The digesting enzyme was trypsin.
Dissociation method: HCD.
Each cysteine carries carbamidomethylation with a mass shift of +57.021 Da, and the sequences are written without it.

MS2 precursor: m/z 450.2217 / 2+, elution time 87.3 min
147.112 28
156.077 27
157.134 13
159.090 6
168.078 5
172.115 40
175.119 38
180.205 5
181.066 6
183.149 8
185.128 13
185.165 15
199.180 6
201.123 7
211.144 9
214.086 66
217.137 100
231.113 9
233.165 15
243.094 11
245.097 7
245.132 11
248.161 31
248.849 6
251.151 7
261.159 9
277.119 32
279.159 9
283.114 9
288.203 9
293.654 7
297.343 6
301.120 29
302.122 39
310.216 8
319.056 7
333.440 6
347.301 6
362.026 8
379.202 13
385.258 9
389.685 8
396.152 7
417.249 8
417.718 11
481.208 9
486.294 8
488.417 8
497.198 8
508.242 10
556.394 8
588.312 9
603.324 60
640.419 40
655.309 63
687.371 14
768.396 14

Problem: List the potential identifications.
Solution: MIFEMTK, very high, 99%

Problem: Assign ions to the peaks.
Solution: 147.112 y1, 217.137 a2, 245.132 b2, 248.161 y2, 379.202 y3, 508.242 y4, 655.309 y5, 768.396 y6

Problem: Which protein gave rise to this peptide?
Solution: Uncharacterized protein (Bd2680, Q6MJT8, Bdellovibrio bacteriovorus), residues 976 to 982.

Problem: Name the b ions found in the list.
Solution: b2.

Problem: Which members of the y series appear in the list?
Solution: y1, y2, y3, y4, y5 and y6.